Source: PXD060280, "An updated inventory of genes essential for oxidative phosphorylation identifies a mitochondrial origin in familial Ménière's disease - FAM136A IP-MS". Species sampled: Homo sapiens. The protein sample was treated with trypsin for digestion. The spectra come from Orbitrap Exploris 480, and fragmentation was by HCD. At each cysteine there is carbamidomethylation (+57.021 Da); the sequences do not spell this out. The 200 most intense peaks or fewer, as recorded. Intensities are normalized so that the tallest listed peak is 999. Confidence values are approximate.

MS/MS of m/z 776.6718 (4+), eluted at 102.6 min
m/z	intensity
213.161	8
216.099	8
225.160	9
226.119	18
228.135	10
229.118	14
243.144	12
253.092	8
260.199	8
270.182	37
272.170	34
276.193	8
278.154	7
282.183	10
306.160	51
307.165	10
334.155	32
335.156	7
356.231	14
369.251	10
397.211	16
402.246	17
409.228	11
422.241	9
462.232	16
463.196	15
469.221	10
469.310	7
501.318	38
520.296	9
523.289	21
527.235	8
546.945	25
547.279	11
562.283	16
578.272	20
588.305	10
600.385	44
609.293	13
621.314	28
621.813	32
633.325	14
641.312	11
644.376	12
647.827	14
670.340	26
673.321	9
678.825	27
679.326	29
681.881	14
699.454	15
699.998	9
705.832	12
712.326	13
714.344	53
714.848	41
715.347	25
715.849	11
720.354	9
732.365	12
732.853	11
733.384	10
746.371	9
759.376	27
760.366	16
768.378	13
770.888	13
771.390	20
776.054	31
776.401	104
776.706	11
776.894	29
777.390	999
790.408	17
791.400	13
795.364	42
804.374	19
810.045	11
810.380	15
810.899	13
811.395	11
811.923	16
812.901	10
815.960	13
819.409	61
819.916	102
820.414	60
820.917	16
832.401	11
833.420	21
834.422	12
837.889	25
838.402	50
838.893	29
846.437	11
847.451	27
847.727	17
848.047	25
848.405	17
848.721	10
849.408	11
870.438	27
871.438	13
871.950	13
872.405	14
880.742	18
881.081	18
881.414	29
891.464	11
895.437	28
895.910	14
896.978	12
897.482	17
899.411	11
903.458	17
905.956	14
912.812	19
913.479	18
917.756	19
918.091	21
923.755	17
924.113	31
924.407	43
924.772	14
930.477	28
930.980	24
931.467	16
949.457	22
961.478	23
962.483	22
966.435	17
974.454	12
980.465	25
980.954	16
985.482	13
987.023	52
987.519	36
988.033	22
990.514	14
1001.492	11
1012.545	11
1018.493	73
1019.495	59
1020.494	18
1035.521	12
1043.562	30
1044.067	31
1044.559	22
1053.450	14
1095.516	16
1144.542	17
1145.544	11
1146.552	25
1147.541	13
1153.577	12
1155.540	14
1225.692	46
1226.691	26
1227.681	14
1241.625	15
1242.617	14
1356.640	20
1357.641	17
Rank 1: VGLVASQKNDLDAVALM[Oxidation]HPDGSAVVVVLNR
Confidence: 0.90
PTMs: oxidation on M17; Formula: C134H227N39O43S; Calculated mass: 3102.6496 Da; Error: +2.7 ppm; Share of listed intensity explained: 7%; Cleavages seen: 11 of 29; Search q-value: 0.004; Source protein: Lysosomal acid glucosylceramidase (GBA1, P04062); Protein positions: 473-502; Organism: Homo sapiens
Peak labels: b3 270.182, b4 369.251, y3 402.246, y4 501.318, y5 600.385, b13-NH3²⁺ 647.827, y13²⁺ 681.881, y6 699.454, y16²⁺ 847.451, b18-NH3²⁺ 931.467, b10 1012.545, b23²⁺ 1153.577, y12 1225.692, y12+i 1226.691
Probable co-eluting peptide: FWEVISDEHGIDPTGTYHGDSDLQLDR (4+, m/z 776.36): b2 334.155, b3 463.196, y5 644.376, y7 846.437, y10 1155.540